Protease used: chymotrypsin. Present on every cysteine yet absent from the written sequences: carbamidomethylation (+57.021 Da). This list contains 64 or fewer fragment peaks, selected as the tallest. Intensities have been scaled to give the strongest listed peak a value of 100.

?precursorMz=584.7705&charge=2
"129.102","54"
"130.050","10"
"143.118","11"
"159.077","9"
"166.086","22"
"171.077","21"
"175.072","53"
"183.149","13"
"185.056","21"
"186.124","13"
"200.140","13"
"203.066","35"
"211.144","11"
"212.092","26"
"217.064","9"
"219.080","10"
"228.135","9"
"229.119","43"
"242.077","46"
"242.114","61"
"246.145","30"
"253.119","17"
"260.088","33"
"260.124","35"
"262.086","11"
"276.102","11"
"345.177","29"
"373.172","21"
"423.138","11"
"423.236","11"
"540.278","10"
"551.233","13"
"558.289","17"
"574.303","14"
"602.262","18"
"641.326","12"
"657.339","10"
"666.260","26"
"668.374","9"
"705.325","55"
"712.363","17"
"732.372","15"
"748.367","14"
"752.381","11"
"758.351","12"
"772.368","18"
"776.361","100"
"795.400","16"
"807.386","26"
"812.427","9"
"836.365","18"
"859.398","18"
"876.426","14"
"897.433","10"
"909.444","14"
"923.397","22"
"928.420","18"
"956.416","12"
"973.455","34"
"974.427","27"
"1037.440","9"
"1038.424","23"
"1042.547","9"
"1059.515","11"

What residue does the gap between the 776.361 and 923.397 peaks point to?
The step is 147.036; methionine (M) with oxidation has residue mass 147.035 and matches it.

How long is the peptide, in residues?
The peptide is 11 residues long.

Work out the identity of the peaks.
246.15 [y2]; 203.07 [b2]; 260.09 [b3]; 373.17 [b4]; 558.29 [b6]; 705.33 [b7]; 776.36 [b8]; 923.40 [b9]; 1037.44 [b10]; 228.14 [y2-H2O]; 229.12 [y2-NH3]; 732.37 [y7-CH4SO]; 185.06 [b2-H2O]; 242.08 [b3-H2O]; 540.28 [b6-H2O]; 641.33 [b7-CH4SO]; 712.36 [b8-CH4SO]; 758.35 [b8-H2O]; 859.40 [b9-CH4SO]; 175.07 [a2]; 345.18 [a4]; 748.37 [a8]; 276.10 [internal-GM[+15.9949]A]; 423.14 [internal-GM[+15.9949]AM[+15.9949]]

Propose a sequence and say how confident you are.
DSGIKGM[+15.9949]AM[+15.9949]NL (99%)

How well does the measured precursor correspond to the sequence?
Calculation gives m/z 584.7705, hence an error of 0.0 ppm.